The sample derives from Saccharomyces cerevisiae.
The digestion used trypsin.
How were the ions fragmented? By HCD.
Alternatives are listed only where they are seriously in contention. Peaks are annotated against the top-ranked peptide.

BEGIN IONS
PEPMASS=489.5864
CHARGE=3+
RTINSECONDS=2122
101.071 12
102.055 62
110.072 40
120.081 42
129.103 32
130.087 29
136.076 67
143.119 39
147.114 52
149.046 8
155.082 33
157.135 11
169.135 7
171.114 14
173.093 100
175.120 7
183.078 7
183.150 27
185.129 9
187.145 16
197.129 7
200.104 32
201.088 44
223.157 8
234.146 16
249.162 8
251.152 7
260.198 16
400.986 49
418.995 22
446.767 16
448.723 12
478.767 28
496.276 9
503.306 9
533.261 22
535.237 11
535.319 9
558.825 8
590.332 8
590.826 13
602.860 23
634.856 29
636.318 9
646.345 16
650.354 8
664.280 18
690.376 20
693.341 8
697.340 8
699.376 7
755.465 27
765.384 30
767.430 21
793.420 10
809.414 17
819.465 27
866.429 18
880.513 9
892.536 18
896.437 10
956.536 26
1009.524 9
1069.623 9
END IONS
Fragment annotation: 147.11 y1, 234.15 y2, 535.24 y5, 664.28 y6, 690.38 b6, 129.10 y1-H2O, 130.09 y1-NH3, 102.06 imm(E), 120.08 imm(F)
Candidate: KEIATFLEGEN(+0.98)SK
Confidence: 0.65